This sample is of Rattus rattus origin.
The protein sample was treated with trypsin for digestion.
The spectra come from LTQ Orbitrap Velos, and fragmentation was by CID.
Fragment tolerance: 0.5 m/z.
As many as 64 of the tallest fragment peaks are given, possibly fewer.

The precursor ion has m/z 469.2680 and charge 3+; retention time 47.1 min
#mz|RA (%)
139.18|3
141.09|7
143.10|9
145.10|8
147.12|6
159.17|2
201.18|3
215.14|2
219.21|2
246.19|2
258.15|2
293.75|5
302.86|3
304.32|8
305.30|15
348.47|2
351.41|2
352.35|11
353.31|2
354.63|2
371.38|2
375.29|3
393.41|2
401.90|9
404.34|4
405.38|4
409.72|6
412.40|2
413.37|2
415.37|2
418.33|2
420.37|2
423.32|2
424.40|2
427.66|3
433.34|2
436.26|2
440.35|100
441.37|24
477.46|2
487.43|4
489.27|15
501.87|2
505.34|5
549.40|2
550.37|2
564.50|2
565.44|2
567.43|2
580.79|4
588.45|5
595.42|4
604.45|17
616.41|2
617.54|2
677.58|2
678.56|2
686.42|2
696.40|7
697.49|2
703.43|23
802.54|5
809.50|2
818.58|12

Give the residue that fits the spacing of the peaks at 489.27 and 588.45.
The residue mass of valine (V) is 99.07, which matches the gap of 99.18.

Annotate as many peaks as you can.
m/z 375.29: y3
m/z 489.27: y4
m/z 588.45: y5
m/z 352.35: y6 2+
m/z 802.54: y7
m/z 401.90: y7 2+
m/z 404.34: b1
m/z 505.34: b2
m/z 604.45: b3
m/z 818.58: b5
m/z 616.41: b9 2+
m/z 487.43: b2-H2O
m/z 703.43: y6 or b4

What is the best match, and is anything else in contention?
(+304.21)-VTVVDVNEAR - 99%

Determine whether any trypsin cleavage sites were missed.
No site was missed.

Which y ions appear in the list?
y3, y4, y5, y6 and y7.